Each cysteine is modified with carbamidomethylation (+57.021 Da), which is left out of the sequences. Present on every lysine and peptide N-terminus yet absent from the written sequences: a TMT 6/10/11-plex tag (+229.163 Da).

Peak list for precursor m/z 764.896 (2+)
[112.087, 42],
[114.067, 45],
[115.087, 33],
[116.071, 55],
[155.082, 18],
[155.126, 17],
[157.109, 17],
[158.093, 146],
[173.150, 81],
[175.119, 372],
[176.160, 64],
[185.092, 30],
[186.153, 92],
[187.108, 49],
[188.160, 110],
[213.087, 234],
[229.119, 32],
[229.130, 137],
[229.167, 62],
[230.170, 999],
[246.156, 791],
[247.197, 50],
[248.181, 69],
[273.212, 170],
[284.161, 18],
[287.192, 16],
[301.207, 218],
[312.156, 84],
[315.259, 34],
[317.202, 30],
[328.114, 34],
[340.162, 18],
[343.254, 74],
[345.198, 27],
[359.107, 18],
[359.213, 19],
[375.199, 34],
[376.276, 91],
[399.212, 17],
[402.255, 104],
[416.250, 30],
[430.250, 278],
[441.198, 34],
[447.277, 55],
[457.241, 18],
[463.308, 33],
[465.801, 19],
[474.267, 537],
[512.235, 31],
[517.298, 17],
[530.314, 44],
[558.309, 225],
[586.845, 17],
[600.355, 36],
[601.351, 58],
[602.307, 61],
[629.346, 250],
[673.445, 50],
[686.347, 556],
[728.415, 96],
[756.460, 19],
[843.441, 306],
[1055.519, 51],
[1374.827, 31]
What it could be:
#1 AEQAVDPDVEAR - 0.99
Elemental formula: C61[13C]4H106N17[15N]O24
Calculated monoisotopic mass: 1527.7732 Da
Bond coverage: 10 of 11
Measured neutral mass: 1527.777 Da
Residues whose order the peaks leave open: P7-D8
Labelled peaks: imm R-NH3 112.087, y1-H2O 157.109, y1-NH3 158.093, y1 175.119, internal DP-CO 185.092, internal DP 213.087, internal VE 229.119, y2-NH3 229.130, intact tag 230.170, y2 246.156, a1 273.212, b1 301.207, internal VDP 312.156, internal DPD 328.114, y3 375.199, a2 402.255, b2 430.250, internal PDVE 441.198, y4-NH3 457.241, y4 474.267, internal PDVEA 512.235, a3 530.314, b3 558.309, a4 601.351, b4 629.346, y6 686.347, b5 728.415, b6 843.441, b8 1055.519

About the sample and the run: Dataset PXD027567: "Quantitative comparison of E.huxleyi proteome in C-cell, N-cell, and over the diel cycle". Taxonomy: Emiliania huxleyi. The proteins underwent trypsin digestion. Acquired on Q Exactive HF with HCD.